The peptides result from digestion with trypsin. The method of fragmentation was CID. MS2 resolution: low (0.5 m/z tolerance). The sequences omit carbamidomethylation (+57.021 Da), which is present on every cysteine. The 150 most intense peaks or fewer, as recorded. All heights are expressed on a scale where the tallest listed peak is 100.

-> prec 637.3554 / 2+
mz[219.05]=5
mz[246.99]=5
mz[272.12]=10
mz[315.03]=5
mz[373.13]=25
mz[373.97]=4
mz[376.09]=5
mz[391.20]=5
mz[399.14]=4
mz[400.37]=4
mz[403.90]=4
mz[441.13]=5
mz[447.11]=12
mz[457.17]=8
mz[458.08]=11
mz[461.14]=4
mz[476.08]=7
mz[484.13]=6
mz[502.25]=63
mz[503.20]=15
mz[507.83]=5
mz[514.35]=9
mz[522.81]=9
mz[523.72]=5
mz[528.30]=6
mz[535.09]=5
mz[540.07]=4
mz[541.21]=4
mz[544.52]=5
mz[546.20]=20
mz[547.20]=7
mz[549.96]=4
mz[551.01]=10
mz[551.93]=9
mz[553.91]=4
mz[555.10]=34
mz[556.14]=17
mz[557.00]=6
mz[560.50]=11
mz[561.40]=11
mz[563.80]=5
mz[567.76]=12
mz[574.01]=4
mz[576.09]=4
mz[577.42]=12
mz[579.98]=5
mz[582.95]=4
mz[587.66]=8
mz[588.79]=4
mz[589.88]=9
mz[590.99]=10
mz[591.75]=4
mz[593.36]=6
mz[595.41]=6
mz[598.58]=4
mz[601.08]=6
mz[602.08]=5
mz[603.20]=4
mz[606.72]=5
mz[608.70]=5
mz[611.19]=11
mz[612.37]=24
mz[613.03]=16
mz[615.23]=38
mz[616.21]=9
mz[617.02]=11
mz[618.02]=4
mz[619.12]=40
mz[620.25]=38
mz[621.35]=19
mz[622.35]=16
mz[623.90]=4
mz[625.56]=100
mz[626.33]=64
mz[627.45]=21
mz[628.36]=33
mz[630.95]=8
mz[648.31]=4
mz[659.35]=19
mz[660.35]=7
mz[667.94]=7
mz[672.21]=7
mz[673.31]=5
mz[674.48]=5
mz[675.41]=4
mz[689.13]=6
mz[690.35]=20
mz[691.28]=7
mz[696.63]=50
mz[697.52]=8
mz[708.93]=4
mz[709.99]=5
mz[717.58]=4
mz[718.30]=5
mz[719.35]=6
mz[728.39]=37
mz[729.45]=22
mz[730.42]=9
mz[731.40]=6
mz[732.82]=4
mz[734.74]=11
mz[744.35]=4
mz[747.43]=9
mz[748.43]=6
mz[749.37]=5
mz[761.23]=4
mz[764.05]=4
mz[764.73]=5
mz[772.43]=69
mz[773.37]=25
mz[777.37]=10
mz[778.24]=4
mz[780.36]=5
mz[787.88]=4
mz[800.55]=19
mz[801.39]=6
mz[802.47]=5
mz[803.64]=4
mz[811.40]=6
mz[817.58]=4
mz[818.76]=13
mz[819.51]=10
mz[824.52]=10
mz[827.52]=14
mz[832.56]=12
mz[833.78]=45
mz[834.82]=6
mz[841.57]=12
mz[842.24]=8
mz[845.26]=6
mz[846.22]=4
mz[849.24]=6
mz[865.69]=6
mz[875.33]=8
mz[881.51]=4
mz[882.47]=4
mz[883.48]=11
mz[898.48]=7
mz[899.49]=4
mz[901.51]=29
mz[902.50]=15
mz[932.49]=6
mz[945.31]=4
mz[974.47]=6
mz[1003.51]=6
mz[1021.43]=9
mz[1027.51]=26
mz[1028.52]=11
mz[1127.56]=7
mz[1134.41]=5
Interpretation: FVEAVLLEPEK 99%
Modified residues: none | Formula: C60H96N12O18 | Monoisotopic mass: 1272.6966 Da | Intensity explained: 32% | Observed mass: 1272.696 Da | Residues the ladder does not order: F1-V2, P9-E10
Interpreted peaks: y3 at 373.13; y3 M+1 at 373.97; b3 at 376.09; b4 at 447.11; y4 at 502.25; y4 M+1 at 503.20; y9(2+) at 514.35; b5-18 at 528.30; b5 at 546.20; b5 M+1 at 547.20; y5 at 615.23; y5 M+1 at 616.21; parent-18(2+) at 628.36; b6 at 659.35; b6 M+1 at 660.35; y6 at 728.39; y6 M+1 at 729.45; b7 at 772.43; b7 M+1 at 773.37; y7 at 827.52; y8-17 at 881.51; b8-18 at 883.48; y8 at 898.48; y8 M+1 at 899.49; b8 at 901.51; b8 M+1 at 902.50; y9 at 1027.51; y9 M+1 at 1028.52; b10 at 1127.56